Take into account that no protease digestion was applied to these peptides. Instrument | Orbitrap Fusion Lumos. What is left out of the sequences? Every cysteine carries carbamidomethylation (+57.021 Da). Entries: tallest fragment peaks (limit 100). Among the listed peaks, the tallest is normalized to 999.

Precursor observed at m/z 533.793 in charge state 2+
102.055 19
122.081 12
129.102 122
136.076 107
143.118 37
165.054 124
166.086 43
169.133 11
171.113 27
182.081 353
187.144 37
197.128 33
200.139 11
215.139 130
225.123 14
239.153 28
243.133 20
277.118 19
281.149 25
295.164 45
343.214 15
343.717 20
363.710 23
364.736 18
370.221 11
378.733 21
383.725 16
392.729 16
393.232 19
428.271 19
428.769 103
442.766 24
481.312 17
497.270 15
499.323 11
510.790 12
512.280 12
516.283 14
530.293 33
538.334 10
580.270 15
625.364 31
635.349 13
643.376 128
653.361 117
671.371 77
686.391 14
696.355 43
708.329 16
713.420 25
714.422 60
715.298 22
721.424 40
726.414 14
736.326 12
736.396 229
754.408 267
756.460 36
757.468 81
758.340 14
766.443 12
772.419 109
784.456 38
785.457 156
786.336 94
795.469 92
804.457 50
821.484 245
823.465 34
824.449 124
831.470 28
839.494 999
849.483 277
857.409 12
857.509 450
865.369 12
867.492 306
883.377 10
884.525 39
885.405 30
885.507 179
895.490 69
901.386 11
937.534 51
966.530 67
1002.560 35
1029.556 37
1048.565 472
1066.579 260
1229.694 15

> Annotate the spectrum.
* 182.081 = y1
* 295.164 = y2
* 696.355 = y6
* 824.449 = y7
* 937.534 = y8
* 243.133 = b2
* 499.323 = b4
* 671.371 = b6
* 772.419 = b7
* 885.507 = b8
* 225.123 = b2-18
* 481.312 = b4-18
* 538.334 = b5-18
* 653.361 = b6-18
* 754.408 = b7-18
* 867.492 = b8-18
* 102.055 = a1
* 215.139 = a2
* 643.376 = a6
* 857.509 = a8
* 1066.579 = parent
* 136.076 = imm. Y

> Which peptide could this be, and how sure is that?
ELKKGDTIY
Confidence: 99%

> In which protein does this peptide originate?
Elongation factor G, mitochondrial (GFM1, Q96RP9, Homo sapiens), residues 377 to 385.

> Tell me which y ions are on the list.
y1, y2, y6, y7 and y8.